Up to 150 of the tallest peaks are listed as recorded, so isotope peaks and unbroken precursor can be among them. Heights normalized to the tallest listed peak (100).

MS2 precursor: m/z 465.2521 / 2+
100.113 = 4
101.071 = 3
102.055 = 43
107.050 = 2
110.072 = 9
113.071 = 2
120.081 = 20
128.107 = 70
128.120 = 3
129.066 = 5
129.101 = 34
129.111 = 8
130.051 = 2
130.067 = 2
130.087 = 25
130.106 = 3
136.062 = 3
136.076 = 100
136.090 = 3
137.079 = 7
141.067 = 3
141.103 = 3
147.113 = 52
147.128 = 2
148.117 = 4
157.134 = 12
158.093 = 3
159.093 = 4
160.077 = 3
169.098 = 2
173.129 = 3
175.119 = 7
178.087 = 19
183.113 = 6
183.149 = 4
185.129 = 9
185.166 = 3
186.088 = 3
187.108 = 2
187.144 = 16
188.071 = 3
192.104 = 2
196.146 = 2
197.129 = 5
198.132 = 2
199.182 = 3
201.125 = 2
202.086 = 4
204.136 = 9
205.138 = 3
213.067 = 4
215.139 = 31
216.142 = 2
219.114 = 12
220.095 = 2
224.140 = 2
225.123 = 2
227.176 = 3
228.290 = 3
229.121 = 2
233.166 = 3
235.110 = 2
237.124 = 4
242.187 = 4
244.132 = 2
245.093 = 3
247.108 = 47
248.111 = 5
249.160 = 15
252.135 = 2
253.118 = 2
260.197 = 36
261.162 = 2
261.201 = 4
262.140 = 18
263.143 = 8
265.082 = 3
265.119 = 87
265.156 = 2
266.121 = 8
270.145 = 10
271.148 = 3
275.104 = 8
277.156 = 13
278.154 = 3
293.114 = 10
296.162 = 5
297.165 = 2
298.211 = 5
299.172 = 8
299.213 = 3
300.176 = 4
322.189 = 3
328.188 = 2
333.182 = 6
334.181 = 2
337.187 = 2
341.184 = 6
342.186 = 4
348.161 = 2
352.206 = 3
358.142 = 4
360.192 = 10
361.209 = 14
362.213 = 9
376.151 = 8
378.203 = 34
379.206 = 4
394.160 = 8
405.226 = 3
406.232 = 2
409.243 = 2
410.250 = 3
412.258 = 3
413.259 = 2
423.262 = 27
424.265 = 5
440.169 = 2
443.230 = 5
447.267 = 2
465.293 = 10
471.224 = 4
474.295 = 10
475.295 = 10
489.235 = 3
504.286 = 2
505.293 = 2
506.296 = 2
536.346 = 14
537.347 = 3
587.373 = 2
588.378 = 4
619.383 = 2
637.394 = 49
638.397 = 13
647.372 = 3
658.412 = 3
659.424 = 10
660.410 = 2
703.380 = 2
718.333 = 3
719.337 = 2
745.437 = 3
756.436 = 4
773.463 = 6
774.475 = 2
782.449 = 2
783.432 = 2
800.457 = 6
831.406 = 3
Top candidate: [Acetyl]-SYTLYLK, 85%
Modified residues: acetylation on the N-terminus | Elemental formula: C45H68N8O13 | Calculated mass: 928.4906 Da | Mass error: -1.0 ppm | Explained intensity: 54% | Bonds covered: 6 of 6 | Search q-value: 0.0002 | Precursor neutral mass: 928.490 Da | Order not shown by the fragments: none
Interpreted peaks:
a(1) 102.055
y(1)-H2O 129.101
b(1) 130.051
y(1)-NH3 130.087
imm Y 136.076
imm Y M+1 137.079
y(1) 147.113
y(1) M+1 148.117
int TL-CO 187.144
int TL-H2O 197.129
int TL-H2O M+1 198.132
int TL 215.139
int TL M+1 216.142
y(2)-H2O 242.187
int LY-CO 249.160
y(2) 260.197
y(2) M+1 261.201
a(2) 265.119
a(2) M+1 266.121
b(2)-H2O 275.104
int LY 277.156
b(2) 293.114
int YTL-H2O 360.192
b(3)-H2O 376.151
int YTL 378.203
int YTL M+1 379.206
b(3) 394.160
y(3) 423.262
y(3) M+1 424.265
b(4)-H2O 489.235
y(4) 536.346
y(4) M+1 537.347
y(5)-H2O 619.383
y(5) 637.394
y(5) M+1 638.397
y(6)-H2O 782.449
y(6)-NH3 783.432
y(6) 800.457

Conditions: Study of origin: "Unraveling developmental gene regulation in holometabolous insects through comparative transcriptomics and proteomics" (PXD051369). Sampled organism(s): Bombyx mori. Proteins were proteolysed with trypsin. Fragmentation was carried out by HCD, with Orbitrap Exploris 480 as the instrument.